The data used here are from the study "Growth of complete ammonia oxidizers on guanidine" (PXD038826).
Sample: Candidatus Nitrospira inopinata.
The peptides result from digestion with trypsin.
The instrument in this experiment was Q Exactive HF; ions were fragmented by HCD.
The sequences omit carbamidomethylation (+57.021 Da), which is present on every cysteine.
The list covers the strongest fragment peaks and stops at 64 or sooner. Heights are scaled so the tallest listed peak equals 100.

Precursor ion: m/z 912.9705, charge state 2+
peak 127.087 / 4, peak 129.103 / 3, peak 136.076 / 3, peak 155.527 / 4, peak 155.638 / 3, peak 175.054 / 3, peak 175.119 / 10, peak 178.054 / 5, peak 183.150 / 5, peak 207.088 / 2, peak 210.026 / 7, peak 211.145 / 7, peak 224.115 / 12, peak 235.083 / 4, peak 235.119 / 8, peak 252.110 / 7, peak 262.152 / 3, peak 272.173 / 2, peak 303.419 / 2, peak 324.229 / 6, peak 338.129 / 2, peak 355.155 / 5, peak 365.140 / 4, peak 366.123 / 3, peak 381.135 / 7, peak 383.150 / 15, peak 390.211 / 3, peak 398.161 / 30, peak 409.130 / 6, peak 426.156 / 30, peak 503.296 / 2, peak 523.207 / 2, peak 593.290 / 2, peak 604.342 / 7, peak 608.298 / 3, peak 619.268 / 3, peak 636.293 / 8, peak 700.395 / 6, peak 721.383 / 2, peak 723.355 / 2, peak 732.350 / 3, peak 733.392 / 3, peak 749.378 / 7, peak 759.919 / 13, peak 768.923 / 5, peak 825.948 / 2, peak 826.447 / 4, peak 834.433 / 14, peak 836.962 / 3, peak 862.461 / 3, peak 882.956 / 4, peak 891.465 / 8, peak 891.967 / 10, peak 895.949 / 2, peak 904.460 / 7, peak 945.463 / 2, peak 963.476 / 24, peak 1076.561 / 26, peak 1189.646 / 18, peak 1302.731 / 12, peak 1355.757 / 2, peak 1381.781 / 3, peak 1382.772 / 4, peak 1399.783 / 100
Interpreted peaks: 175.054 -> b1 | 175.119 -> y1 | 183.150 -> PL-CO internal | 211.145 -> PL internal | 224.115 -> NH-CO internal | 235.119 -> HP internal | 252.110 -> NH internal | 262.152 -> y2 | 324.229 -> PLL internal | 390.211 -> y3 | 398.161 -> a3 | 409.130 -> b3-NH3 | 426.156 -> b3 | 503.296 -> y4 | 523.207 -> b4 | 604.342 -> y5 | 608.298 -> a5 | 619.268 -> b5-NH3 | 636.293 -> b5 | 700.395 -> y12++ | 721.383 -> a6 | 732.350 -> b6-NH3 | 733.392 -> y6 | 749.378 -> b6 | 759.919 -> y13-H2O++ | 768.923 -> y13++ | 825.948 -> y14++ | 826.447 -> y14++ isotope | 834.433 -> y7 | 862.461 -> b7 | 904.460 -> p-NH3++ | 945.463 -> y8-H2O | 963.476 -> y8 | 1076.561 -> y9 | 1189.646 -> y10 | 1302.731 -> y11 | 1381.781 -> y12-H2O | 1399.783 -> y12
Sequence: [Carbamyl]-MNHPLLIETETLQSR
Reliability: fairly confident
Elemental formula: C77H129N23O26S; Error: +3.5 ppm; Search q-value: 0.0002; From protein: Sulfurtransferase (NITINOP_3274, A0A0S4L015); Location: 1-15; Residues the ladder does not order: none